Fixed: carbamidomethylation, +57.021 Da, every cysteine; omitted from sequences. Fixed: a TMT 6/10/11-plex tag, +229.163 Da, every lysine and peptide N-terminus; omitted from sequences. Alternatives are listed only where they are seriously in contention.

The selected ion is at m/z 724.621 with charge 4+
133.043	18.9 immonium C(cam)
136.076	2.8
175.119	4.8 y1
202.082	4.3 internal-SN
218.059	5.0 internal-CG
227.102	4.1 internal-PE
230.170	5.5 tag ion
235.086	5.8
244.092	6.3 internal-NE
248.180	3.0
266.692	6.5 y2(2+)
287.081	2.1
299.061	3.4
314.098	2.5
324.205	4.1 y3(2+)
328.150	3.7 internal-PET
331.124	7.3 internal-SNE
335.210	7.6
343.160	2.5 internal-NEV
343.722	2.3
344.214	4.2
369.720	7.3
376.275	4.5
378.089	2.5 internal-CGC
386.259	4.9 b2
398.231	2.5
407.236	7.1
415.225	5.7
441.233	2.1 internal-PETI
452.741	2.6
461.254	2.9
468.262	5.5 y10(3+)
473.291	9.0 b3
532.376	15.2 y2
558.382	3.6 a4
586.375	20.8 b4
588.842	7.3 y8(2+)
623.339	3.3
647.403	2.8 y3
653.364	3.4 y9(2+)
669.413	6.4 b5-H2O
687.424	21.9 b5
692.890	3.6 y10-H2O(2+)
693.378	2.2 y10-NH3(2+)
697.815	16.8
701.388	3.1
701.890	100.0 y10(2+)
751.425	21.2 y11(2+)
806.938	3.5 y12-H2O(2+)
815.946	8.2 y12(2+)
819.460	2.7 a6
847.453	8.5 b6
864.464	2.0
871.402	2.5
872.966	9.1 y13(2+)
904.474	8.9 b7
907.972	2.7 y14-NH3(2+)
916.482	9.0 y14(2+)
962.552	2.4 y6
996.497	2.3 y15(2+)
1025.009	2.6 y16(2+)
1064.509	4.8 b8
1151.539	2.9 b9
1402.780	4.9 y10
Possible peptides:
1) GVSLTCGCSNEVPETIVTDDKR (0.99)
Mods: only the fixed ones | Formula: C114[13C]8H205N31[15N]2O43S2 | Theoretical neutral mass: 2894.4520 Da | Share of listed intensity explained: 80% | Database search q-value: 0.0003 | Residues whose order the peaks leave open: G1-V2, T15-I16, V17-D19

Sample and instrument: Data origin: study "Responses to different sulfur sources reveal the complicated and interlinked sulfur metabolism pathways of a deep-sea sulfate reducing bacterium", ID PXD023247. The sample comes from Oceanidesulfovibrio marinus. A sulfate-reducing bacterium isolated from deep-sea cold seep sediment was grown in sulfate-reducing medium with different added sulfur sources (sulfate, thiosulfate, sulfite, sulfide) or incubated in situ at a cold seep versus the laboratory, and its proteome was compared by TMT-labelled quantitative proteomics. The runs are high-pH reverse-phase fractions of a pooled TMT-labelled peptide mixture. Experimental condition: run type: fraction series; strain: CS1; material: cells. Protein digestion was performed with trypsin. Instrument used: Q Exactive Plus. Fragmentation used: HCD.